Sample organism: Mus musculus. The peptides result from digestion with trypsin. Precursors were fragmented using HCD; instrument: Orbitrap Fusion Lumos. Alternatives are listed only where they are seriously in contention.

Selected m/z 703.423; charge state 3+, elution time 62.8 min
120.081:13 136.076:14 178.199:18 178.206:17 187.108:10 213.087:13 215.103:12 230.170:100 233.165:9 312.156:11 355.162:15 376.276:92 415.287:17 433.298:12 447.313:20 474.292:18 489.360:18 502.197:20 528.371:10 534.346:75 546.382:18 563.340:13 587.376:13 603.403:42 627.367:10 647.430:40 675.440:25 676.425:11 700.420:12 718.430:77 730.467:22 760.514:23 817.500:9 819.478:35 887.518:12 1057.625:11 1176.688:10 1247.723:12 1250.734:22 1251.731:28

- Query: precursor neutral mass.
  From (m/z − 1.00728) × 3 we get 2107.247 Da.

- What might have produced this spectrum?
  FIGK(+229.16)PDVAYQLISAK(+229.16)
Estimated confidence: secure

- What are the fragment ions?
  y1 = 376.276, y2 = 447.313, y3 = 534.346, y4 = 647.430, y5 = 760.514, b4 = 675.440, b6 = 887.518, b8 = 1057.625, a2 = 233.165, int. PDV = 312.156, int. IGK(+229.16) = 528.371, int. GK(+229.16)PD = 627.367, immonium F = 120.081, immonium Y = 136.076, tag ion = 230.170